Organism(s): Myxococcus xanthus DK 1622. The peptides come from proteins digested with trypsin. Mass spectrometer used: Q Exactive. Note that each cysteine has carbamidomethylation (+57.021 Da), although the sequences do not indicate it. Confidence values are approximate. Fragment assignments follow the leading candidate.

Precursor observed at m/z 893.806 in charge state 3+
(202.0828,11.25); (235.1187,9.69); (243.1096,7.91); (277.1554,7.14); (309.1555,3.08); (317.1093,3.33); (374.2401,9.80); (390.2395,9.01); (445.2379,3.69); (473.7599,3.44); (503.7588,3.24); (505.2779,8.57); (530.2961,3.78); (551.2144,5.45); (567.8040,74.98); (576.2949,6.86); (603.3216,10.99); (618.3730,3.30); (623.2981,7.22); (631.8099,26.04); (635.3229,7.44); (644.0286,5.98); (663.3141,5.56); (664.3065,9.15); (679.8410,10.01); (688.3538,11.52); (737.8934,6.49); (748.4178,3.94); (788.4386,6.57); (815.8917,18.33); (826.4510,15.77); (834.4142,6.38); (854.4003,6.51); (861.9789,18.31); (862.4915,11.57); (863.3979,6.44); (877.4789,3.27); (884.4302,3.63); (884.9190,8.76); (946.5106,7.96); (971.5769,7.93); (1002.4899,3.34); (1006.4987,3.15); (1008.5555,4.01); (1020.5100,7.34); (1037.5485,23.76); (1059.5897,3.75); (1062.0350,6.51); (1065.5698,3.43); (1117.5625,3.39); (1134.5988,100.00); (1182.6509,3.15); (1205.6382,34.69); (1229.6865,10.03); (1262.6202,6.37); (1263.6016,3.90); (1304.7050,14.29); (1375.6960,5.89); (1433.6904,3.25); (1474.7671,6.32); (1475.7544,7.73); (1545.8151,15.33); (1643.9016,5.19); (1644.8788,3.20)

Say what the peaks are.
202.0828 is b2+, 235.1187 is int(PH), 243.1096 is int(NQ), 309.1555 is int(PPN), 317.1093 is b3+, 445.2379 is y4+, 551.2144 is b5+, 567.8040 is y10++, 603.3216 is y11++, 623.2981 is b12-NH3++, 631.8099 is b12++, 664.3065 is b6+, 679.8410 is b13-NH3++, 688.3538 is b13++, 737.8934 is b14++, 788.4386 is y22+++, 826.4510 is y7+, 834.4142 is b8+, 1002.4899 is b10-H2O+, 1008.5555 is y19++, 1020.5100 is b10+, 1037.5485 is y9+, 1117.5625 is y10-NH3+, 1134.5988 is y10+, 1205.6382 is y11+, 1262.6202 is b12+, 1304.7050 is y12+, 1375.6960 is b13+, 1474.7671 is b14+, 1545.8151 is b15+

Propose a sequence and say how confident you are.
1. NSDPHIGLSVNQLVAPPNPQRPSNK (confidence 0.99)